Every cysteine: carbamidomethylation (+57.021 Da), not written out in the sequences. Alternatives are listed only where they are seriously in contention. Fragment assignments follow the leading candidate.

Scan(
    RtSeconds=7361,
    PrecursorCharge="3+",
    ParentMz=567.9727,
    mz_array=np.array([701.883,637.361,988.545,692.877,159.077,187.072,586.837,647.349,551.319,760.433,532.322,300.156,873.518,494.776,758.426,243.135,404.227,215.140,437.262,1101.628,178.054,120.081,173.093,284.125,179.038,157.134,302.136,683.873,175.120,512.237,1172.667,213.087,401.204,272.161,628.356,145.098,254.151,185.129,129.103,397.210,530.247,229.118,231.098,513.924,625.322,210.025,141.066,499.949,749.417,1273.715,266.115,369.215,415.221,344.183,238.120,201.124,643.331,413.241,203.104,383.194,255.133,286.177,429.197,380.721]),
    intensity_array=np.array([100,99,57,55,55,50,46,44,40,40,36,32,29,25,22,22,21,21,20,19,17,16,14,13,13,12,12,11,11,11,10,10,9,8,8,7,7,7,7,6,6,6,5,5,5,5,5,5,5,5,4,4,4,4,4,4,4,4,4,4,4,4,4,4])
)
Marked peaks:
701.883,y_13++
637.361,y_12++
988.545,y_9
692.877,y_13-H2O++
159.077,a_2
187.072,b_2
586.837,y_11++
647.349,y_6
551.319,y_10++
760.433,y_7
532.322,y_5
300.156,b_3
873.518,y_8
494.776,y_9++
758.426,y_14++
243.135,internal-IE
404.227,y_4
215.140,internal-IE-CO
437.262,y_8++
1101.628,y_10
173.093,internal-TA
284.125,internal-ETA-H2O
157.134,internal-AI-CO
302.136,internal-ETA
175.120,y_1
512.237,b_5-H2O
1172.667,y_11
213.087,internal-ET-H2O
401.204,a_4
272.161,a_3
628.356,y_12-H2O++
145.098,internal-TA-CO
185.129,internal-AI
530.247,b_5
229.118,internal-LD
231.098,internal-ET
749.417,y_14-H2O++
1273.715,y_12
415.221,internal-AIET
344.183,internal-IET
201.124,internal-LD-CO
413.241,internal-ALDL
203.104,internal-ET-CO
286.177,internal-TAL
429.197,b_4
380.721,y_7++
Top hit: DAIETALDLLDKGTAR [0.99]
Mods: none
Chemical formula: C72H124N20O27
Calculated monoisotopic mass: 1700.8945 Da
Precursor error: +1.1 ppm
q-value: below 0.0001
Stretches of unproven order: D1-A2, G13-A15

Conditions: Digested with trypsin. Instrument used: Q Exactive.